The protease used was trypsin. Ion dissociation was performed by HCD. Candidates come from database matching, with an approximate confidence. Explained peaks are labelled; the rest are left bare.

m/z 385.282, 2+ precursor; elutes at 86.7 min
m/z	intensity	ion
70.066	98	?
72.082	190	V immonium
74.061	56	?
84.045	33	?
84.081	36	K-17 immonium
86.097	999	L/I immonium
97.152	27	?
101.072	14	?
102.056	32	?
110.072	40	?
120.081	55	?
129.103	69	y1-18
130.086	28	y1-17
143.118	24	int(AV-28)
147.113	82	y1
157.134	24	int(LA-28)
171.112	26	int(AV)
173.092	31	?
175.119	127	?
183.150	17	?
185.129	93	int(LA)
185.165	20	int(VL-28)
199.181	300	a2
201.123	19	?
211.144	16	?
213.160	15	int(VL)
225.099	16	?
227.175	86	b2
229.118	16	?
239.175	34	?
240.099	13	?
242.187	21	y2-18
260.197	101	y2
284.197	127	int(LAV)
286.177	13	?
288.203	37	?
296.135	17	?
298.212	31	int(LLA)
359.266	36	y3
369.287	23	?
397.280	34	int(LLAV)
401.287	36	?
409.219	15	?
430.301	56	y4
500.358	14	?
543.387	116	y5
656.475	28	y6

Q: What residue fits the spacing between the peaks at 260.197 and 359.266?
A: Delta = 99.069; match: valine (V) (residue mass 99.068).

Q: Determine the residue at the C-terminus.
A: Lysine, i.e. K.

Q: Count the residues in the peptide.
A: 7 amino acid residues.

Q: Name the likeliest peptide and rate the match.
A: LLLAVLK
Confidence: high